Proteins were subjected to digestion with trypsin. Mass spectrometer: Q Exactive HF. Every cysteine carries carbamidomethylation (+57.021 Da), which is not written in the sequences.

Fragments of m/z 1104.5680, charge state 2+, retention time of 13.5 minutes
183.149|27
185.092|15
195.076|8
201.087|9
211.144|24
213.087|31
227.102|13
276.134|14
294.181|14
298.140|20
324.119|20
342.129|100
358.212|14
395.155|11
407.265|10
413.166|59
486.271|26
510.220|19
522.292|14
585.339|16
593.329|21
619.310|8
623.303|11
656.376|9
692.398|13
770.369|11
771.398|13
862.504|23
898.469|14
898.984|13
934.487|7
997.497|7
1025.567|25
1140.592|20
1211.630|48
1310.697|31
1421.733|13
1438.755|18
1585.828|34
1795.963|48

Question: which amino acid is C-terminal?
Lysine, K.

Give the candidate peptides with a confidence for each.
DPEAPIFQVADYGLVADLFK - 99%

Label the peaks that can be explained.
294.18 → y2
407.27 → y3
522.29 → y4
593.33 → y5
692.40 → y6
862.50 → y8
1025.57 → y9
1140.59 → y10
1211.63 → y11
1310.70 → y12
1438.76 → y13
1585.83 → y14
1795.96 → y16
213.09 → b2
342.13 → b3
413.17 → b4
510.22 → b5
623.30 → b6
770.37 → b7
997.50 → b9
1421.73 → y13-NH3
195.08 → b2-H2O
324.12 → b3-H2O
395.16 → b4-H2O
185.09 → a2
183.15 → int. PI-CO
201.09 → int. EA
211.14 → int. PI
227.10 → int. PE
276.13 → int. FQ
298.14 → int. PEA
358.21 → int. PIF
486.27 → int. PIFQ
585.34 → int. PIFQV
656.38 → int. PIFQVA